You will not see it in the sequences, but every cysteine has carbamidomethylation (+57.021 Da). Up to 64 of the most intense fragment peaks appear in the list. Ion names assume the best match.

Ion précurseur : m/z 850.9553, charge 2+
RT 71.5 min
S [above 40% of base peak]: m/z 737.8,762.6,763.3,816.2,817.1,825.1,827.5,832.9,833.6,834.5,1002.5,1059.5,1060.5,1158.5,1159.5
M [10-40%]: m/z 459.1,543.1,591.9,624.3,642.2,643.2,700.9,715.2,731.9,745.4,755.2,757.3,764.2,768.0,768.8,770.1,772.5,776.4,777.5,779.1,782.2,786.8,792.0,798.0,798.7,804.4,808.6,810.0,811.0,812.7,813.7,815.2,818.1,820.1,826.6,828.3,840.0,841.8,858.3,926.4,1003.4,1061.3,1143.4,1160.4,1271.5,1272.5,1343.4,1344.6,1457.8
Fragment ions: 459.1 -> y4, 772.5 -> y7, 1002.5 -> y9, 1059.5 -> y10, 1158.5 -> y11, 1271.5 -> y12, 757.3 -> y14++, 543.1 -> b5, 642.2 -> b6, 1143.4 -> b11, 1343.4 -> b13, 1457.8 -> b14, 624.3 -> b6-H2O, 841.8 -> prec-H2O++, 643.2 -> b6 M+1, 1003.4 -> y9 M+1, 1159.5 -> y11 M+1, 1272.5 -> y12 M+1, 1344.6 -> b13 M+1
Peptide: TSIQIVGDDLTVTNPK
Confidence: confident, 99%
Alternative assignments: none found
Mods: none | Chemical formula: C73H125N19O27 | Calculated mass: 1699.8992 Da | Precursor mass error: -1.9 ppm | Share of listed intensity explained: 30% | Bond coverage: 10 of 15 | Residues whose order the peaks leave open: T1-S2, I3-Q4, L10-T11, P15-K16

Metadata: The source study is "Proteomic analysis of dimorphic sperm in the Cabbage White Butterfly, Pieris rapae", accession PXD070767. The analysed material came from Pieris rapae rapae. Recorded for this sample: health: wild-caught adult male. Enzyme: trypsin. Instrument: Orbitrap Fusion Lumos, CID. Fragment m/z values are accurate only to about 0.5.